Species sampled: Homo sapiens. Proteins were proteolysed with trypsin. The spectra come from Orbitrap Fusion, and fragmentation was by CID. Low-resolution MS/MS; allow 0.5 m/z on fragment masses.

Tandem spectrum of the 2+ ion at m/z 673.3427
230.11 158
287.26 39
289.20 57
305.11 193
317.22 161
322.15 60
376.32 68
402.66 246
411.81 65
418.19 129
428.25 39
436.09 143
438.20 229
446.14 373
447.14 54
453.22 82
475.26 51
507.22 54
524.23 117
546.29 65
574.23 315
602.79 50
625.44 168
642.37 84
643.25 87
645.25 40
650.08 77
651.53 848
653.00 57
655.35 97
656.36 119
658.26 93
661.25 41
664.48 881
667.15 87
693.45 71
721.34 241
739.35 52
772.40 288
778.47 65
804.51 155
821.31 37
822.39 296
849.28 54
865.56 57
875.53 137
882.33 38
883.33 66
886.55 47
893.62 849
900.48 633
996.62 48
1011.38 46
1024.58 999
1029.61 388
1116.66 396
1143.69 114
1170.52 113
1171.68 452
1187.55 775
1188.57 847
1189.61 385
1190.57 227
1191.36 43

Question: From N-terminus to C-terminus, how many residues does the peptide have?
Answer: It has 9 residues.

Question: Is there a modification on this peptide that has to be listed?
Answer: Yes, record a TMT 6/10/11-plex tag on the N-terminus.

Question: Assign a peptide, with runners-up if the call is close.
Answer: [TMT6plex]-SEQFTAMFR - confident

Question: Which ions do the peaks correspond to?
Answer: y2 = 322.15, y3 = 453.22, y4 = 524.23, y5 = 625.44, y6 = 772.40, y7 = 900.48, y8 = 1029.61, b1 = 317.22, b2 = 446.14, b3 = 574.23, b4 = 721.34, b5 = 822.39, b6 = 893.62, b7 = 1024.58, b8 = 1171.68, y2-NH3 = 305.11, y3-NH3 = 436.09, y4-NH3 = 507.22, y7-H2O = 882.33, y7-NH3 = 883.33, y8-H2O = 1011.38, b2-H2O = 428.25, b5-H2O = 804.51, b6-H2O = 875.53, a1 = 289.20, a2 = 418.19, a3 = 546.29, a4 = 693.45, a6 = 865.56, a7 = 996.62, a8 = 1143.69, precursor-H2O++ = 664.48, b2 isotope = 447.14